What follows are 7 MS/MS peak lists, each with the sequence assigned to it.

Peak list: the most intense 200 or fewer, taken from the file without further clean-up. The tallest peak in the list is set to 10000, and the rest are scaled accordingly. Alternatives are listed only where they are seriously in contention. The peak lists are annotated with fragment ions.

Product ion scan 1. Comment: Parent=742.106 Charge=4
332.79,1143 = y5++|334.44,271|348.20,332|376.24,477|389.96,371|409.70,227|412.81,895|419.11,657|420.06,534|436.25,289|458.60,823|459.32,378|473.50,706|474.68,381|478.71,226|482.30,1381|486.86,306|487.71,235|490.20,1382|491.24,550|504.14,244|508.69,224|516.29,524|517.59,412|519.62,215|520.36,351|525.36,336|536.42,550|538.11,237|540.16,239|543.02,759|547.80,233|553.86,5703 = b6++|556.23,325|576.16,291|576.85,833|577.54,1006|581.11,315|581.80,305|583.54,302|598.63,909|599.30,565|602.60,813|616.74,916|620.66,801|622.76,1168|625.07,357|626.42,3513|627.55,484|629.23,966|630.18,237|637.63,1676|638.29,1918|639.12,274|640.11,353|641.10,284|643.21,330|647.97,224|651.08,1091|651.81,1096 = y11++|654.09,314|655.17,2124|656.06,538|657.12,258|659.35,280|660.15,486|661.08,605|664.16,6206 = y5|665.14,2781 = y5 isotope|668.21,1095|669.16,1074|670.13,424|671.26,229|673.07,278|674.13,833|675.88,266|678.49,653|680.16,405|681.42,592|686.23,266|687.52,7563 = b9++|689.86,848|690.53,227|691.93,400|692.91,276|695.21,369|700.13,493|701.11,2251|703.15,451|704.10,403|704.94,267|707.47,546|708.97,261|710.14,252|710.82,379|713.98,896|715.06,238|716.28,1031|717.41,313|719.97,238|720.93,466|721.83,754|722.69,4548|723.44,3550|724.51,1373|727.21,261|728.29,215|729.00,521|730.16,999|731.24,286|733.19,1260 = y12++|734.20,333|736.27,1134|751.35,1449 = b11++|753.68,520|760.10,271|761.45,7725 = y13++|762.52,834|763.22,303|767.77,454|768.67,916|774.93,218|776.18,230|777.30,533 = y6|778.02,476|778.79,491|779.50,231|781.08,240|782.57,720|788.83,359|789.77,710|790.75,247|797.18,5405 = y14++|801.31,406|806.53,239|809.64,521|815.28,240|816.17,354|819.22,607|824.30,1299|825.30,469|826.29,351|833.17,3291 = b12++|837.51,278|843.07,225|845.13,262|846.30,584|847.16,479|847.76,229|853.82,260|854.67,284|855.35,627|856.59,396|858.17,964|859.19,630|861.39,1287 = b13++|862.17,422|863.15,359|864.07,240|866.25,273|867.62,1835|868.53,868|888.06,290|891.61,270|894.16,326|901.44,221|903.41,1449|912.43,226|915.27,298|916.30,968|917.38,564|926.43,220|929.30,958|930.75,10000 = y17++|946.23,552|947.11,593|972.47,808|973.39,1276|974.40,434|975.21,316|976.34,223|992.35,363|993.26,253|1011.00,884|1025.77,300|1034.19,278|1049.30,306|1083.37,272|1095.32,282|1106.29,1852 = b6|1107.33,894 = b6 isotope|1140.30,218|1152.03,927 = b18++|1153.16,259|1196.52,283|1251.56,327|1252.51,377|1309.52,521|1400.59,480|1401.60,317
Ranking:
1. (tmt)-YFYDQC(cam)PAVAGYGPIEQLPDYNR, 99%

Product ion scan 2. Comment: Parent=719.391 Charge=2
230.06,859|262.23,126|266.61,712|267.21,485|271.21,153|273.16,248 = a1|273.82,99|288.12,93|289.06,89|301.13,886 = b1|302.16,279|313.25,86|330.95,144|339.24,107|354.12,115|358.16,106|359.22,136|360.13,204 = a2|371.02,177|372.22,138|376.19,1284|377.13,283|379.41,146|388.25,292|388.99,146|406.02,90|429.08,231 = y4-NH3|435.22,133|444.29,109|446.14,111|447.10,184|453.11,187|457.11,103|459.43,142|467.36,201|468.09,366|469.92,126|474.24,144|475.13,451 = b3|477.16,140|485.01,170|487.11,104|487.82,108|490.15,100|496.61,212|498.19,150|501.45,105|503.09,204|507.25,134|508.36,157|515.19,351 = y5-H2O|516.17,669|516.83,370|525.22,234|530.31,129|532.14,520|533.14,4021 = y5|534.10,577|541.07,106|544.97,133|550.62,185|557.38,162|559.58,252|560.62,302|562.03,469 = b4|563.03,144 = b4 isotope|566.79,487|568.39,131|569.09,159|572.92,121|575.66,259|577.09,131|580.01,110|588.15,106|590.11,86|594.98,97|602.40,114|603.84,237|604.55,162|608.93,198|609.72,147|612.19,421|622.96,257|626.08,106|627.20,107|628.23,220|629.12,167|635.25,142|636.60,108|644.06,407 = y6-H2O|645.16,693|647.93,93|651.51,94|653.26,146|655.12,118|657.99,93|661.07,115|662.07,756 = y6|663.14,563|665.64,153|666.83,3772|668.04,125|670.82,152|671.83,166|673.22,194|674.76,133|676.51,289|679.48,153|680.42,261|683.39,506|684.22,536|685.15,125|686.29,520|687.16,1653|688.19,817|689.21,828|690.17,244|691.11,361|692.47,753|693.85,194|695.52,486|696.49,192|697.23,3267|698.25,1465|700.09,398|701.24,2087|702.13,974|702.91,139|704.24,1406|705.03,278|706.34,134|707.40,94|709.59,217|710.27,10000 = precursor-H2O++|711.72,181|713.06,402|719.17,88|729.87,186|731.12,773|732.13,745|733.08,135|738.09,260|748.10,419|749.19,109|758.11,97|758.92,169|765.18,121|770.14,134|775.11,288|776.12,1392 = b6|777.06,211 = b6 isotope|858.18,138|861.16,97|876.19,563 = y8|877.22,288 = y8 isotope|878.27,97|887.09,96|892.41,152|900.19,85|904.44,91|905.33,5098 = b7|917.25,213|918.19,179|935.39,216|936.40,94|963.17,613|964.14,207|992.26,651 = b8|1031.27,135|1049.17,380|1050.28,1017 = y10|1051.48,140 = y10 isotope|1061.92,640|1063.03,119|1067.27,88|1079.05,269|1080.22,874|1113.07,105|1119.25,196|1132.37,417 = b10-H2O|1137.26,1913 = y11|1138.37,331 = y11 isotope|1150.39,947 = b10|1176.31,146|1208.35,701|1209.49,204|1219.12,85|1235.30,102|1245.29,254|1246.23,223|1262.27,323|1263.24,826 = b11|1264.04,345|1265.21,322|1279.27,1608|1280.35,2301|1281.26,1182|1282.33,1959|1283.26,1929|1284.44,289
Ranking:
1. (tmt)-ASSSTLESGTLR, 99%

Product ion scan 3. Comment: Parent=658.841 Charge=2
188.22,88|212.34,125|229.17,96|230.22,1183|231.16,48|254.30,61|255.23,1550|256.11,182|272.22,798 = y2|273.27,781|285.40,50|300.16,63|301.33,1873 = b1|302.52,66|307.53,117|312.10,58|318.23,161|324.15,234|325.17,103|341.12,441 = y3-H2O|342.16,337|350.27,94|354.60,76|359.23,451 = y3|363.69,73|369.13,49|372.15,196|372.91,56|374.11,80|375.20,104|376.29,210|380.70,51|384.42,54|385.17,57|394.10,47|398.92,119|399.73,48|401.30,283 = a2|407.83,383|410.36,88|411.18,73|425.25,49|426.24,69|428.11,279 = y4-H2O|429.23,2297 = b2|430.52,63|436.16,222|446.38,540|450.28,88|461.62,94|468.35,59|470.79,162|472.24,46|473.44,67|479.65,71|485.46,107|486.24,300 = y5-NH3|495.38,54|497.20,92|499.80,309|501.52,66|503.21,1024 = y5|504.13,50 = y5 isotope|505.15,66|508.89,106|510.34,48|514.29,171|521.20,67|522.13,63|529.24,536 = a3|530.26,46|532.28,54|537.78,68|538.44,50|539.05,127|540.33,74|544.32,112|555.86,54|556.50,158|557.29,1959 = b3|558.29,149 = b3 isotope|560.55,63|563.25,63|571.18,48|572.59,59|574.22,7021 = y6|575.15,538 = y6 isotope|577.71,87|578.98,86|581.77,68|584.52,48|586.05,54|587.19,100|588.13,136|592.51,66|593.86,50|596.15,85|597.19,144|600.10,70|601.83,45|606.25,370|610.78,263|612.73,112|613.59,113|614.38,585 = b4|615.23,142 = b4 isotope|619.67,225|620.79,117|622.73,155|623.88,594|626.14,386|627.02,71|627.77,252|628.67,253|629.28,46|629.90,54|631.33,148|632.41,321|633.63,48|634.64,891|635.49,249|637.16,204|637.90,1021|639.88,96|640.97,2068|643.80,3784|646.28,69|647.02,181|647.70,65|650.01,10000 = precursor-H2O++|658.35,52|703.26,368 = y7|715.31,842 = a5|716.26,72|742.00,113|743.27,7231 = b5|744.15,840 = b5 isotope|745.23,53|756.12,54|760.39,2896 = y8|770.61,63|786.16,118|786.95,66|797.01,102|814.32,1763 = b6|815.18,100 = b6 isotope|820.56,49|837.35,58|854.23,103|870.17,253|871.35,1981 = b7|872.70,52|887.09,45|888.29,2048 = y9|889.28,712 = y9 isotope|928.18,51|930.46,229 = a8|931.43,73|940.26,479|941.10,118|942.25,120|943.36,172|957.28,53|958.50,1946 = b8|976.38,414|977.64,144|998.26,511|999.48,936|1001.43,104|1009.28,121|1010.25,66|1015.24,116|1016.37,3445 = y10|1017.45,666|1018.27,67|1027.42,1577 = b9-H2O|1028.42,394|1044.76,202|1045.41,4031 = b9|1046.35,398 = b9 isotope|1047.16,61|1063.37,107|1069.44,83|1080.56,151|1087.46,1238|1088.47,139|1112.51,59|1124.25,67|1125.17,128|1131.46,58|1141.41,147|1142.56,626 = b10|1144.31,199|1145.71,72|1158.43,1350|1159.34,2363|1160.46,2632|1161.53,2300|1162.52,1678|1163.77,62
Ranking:
1. (tmt)-AQQGEAGSSPR, 99%

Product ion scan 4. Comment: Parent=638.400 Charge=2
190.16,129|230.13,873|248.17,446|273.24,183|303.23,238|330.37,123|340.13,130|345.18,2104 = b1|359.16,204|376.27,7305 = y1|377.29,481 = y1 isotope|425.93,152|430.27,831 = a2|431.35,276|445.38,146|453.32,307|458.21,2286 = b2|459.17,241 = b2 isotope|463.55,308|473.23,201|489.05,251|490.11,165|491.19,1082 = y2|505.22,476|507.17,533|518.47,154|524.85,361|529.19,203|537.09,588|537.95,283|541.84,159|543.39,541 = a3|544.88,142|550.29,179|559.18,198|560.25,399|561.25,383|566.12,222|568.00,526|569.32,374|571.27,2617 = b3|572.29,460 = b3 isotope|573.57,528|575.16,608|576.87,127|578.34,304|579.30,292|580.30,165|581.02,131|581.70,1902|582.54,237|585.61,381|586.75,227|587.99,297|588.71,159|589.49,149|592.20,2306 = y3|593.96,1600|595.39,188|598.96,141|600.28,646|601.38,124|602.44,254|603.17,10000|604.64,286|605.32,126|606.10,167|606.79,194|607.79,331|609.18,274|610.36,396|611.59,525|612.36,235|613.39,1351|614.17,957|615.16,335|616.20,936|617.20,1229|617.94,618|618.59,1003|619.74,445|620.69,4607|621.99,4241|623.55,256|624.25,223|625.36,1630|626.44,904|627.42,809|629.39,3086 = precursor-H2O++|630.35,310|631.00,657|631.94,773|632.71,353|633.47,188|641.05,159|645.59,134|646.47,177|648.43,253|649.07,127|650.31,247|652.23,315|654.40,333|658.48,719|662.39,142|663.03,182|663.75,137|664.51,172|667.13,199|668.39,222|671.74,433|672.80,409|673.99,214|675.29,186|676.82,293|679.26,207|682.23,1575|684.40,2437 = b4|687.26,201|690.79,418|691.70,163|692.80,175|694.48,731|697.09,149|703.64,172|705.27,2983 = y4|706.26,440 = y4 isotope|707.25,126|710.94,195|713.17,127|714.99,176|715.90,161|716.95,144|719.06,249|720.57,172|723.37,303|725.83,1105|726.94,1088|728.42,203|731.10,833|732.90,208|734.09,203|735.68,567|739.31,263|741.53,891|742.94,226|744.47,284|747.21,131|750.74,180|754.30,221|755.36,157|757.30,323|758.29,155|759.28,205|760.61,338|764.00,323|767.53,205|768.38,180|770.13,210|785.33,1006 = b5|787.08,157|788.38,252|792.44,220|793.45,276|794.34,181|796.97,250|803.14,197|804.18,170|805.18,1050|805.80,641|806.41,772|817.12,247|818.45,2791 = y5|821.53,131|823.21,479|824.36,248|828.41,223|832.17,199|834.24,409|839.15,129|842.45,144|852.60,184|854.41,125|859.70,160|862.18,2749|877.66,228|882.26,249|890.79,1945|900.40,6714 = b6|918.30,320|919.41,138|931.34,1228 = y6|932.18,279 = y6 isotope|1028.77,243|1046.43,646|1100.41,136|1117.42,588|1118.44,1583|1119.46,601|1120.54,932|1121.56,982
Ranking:
1. (tmt)-DIILTDK(tmt), 98%

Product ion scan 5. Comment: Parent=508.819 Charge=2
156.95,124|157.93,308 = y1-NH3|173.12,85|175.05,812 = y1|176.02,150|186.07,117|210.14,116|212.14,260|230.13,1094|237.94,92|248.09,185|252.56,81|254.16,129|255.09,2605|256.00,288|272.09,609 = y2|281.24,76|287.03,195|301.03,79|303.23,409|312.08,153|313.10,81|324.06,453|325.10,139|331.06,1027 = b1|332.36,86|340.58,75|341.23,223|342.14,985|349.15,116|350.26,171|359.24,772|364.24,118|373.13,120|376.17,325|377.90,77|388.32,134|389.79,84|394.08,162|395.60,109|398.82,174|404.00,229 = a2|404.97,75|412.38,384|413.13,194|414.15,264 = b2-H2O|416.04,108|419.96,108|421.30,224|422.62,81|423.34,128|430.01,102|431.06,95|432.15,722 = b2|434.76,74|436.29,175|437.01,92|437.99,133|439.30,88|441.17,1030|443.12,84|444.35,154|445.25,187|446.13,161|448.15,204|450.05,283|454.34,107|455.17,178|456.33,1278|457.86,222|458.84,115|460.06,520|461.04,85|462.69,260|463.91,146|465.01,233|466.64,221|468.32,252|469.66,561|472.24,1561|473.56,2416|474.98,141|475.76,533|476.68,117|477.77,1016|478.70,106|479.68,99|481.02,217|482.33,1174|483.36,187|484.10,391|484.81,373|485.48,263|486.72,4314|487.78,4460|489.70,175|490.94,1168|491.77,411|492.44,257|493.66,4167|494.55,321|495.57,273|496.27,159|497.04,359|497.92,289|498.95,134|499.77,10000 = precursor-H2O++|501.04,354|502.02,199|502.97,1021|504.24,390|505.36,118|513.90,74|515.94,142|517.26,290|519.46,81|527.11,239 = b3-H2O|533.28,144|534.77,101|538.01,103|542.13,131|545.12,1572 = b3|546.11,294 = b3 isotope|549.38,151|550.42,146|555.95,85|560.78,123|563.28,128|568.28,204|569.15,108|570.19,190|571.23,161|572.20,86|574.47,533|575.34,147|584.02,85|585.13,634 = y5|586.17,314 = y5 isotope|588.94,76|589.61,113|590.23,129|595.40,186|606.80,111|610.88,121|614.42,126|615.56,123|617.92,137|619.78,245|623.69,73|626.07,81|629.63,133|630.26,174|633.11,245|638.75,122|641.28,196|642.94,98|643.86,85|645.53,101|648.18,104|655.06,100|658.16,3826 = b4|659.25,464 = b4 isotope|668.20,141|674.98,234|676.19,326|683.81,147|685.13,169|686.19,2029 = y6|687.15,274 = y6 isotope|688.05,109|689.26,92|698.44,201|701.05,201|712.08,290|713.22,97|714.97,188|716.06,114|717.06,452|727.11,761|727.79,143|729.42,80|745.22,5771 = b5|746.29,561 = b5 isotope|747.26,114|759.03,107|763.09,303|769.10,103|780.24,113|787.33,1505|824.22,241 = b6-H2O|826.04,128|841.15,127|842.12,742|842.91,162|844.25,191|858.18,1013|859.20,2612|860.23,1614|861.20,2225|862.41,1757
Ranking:
1. (tmt)-TTLLSPR, 99%

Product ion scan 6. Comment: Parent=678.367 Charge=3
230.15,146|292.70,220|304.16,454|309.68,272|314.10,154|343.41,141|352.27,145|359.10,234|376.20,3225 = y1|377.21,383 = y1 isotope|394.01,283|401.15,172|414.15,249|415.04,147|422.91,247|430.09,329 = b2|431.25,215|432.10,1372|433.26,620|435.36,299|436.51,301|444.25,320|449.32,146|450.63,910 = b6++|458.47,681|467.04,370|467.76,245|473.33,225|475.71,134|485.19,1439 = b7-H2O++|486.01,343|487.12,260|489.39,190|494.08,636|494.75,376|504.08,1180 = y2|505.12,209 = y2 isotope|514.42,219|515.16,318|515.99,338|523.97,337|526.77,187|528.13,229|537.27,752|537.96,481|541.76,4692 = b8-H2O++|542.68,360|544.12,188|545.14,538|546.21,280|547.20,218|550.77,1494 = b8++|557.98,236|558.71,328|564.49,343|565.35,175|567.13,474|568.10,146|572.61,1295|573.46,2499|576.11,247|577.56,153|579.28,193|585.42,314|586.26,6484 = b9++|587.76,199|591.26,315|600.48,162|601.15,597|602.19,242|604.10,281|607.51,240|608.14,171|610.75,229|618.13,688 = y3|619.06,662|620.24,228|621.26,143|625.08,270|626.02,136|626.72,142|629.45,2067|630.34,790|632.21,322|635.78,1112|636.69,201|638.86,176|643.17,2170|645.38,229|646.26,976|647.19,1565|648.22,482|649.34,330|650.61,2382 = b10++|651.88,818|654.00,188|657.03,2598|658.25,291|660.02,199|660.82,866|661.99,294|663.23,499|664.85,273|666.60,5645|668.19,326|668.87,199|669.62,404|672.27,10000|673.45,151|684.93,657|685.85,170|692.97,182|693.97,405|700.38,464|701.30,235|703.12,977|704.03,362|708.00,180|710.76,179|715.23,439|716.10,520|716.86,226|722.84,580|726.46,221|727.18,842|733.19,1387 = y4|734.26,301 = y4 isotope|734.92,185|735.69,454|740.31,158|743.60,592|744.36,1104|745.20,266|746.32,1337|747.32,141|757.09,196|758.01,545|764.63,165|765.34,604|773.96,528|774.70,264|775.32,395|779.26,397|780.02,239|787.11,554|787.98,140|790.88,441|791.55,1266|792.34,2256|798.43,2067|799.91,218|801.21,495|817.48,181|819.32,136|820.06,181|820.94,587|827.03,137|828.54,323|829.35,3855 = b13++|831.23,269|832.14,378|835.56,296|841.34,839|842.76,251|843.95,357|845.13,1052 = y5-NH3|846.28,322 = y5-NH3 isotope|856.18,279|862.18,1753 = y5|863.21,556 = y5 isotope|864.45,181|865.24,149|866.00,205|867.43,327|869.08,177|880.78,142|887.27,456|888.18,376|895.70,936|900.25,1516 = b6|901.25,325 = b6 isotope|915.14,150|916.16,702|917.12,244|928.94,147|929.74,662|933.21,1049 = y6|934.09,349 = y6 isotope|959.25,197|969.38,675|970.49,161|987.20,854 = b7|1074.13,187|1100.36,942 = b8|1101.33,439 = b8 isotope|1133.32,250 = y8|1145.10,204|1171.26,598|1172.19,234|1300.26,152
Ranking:
1. (tmt)-SLNQDISLAEDNQK(tmt), 99%

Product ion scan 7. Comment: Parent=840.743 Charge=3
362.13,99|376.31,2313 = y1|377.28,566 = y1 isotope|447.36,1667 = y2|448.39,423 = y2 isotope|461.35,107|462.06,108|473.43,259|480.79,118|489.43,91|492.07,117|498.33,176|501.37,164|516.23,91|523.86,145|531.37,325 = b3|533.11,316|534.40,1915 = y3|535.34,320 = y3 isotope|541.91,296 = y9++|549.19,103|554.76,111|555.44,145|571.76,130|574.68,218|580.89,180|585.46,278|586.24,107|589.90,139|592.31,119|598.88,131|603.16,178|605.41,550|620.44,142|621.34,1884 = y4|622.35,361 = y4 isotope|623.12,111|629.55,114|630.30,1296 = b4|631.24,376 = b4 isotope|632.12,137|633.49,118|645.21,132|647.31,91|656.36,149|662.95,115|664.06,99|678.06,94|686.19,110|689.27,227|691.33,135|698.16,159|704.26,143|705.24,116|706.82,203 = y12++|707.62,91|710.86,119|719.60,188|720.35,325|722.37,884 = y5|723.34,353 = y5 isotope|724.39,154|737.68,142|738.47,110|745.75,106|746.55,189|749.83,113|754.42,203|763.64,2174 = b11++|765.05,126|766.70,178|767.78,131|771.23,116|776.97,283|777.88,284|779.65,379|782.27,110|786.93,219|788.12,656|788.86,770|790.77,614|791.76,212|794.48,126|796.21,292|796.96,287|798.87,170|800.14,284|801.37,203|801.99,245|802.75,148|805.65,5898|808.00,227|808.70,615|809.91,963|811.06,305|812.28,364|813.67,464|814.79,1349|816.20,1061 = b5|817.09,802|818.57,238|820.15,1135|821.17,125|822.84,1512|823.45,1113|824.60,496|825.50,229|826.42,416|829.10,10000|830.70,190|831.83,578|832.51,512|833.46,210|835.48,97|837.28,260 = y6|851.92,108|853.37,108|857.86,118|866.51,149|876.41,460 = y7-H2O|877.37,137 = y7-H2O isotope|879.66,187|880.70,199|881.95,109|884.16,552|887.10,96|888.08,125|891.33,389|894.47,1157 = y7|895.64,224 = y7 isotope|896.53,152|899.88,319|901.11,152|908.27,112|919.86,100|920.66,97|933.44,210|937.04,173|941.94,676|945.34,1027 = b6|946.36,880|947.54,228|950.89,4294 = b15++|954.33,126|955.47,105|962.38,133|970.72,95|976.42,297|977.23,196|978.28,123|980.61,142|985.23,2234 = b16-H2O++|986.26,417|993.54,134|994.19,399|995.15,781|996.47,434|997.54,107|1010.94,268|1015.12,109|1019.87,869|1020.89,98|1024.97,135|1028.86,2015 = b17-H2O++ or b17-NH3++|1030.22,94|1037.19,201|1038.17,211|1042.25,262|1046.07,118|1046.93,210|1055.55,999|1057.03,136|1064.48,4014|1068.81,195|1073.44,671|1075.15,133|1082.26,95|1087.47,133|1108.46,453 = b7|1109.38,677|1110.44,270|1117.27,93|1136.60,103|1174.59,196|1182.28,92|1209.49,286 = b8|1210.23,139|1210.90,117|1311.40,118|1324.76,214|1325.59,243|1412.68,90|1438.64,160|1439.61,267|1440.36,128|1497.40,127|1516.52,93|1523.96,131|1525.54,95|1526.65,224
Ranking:
1. (tmt)-DSVVWEYTDNSTGDTSSAK(tmt), 99%

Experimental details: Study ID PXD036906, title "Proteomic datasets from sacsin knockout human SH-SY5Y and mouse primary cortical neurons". Species sampled: Mus musculus. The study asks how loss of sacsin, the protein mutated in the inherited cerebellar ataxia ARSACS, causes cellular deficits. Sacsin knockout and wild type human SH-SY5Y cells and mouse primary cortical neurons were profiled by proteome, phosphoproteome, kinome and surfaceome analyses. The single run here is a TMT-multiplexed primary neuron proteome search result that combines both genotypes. Proteins were subjected to digestion with trypsin. How were the ions fragmented? By CID. Expect fragment mass errors of up to 0.5 m/z.